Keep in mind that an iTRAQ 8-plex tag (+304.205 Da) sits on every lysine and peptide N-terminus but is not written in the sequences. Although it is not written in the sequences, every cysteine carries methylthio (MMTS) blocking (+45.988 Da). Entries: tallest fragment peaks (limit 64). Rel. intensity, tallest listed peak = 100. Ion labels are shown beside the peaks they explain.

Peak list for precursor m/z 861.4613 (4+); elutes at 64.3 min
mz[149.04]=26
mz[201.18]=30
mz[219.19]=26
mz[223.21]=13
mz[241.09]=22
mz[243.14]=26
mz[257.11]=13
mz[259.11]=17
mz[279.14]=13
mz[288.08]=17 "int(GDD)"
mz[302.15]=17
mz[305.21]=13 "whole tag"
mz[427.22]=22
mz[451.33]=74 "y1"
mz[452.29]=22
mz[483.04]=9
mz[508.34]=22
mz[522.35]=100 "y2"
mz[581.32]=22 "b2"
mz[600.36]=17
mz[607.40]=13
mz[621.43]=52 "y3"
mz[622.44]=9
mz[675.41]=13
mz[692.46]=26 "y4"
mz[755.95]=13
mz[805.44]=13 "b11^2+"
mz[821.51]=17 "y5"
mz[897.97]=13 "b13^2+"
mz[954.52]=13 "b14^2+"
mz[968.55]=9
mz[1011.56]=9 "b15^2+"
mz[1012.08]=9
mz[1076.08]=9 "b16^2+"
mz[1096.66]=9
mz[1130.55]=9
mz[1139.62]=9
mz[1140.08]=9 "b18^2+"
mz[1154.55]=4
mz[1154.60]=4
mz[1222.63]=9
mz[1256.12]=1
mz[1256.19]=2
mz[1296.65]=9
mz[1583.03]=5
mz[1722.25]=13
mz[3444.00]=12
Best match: FEPTVFRDTLVQGLNEAGDDLEAVAK
Certainty: 90%
Formula: C139[13C]14H244N38[15N]2O49 | Precursor mass error: -2.3 ppm | Intensity explained: 46% | Bonds covered: 12 of 25 | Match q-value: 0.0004 | Protein: eIF5-mimic protein 1 (BZW2, Q9Y6E2) | Position in protein: 25-50 | Taxon: Homo sapiens | Order taken from the database: F1-E2, P3-V11, Q12-G13, A17-G18, D19-L21

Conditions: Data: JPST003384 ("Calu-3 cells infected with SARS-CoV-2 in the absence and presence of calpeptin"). Origin (species): Homo sapiens. Conditions of this sample: strain: Calu-3; material: cells. Proteins were subjected to digestion with trypsin. The spectra were recorded on TripleTOF 5600.